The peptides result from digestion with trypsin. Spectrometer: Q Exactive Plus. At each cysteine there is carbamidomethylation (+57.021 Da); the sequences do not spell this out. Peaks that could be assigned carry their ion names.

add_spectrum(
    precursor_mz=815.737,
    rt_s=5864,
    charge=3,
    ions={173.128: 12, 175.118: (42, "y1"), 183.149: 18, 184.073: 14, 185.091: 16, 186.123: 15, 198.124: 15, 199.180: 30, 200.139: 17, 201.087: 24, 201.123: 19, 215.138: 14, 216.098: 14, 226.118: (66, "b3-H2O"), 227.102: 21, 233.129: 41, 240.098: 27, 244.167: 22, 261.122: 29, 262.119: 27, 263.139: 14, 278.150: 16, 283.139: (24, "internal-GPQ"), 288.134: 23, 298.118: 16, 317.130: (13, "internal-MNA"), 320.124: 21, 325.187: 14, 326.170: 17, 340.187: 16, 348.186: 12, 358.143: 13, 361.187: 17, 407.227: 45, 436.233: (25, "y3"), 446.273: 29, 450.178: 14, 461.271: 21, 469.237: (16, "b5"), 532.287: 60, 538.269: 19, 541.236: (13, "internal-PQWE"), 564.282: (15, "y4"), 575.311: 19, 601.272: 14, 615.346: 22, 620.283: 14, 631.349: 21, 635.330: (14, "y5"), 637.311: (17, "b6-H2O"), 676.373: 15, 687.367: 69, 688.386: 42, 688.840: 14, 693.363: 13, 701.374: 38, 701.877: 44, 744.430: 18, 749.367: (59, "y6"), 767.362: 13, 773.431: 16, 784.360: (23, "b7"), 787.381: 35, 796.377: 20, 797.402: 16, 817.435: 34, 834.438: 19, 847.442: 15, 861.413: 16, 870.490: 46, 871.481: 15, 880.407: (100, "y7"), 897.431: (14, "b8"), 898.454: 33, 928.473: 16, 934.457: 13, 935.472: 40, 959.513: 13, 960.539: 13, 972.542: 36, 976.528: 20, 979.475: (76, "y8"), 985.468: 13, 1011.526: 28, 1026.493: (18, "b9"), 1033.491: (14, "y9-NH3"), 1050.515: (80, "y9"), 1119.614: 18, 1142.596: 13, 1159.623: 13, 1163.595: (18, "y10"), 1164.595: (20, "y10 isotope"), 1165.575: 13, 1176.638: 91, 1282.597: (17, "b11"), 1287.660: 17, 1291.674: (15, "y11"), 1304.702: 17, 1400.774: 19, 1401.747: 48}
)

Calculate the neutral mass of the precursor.
Neutral mass: 2444.189 Da; formula: (m/z − 1.00728) × 3.

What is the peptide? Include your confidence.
{"SVGPQWELEQQLAVMNAQFNR": "secure"}

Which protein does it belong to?
Membrane metallo-endopeptidase-like 1 (JEQ12_003790, A0A835ZUY5), residues 200 to 220 (other genes whose proteins hold it: 1).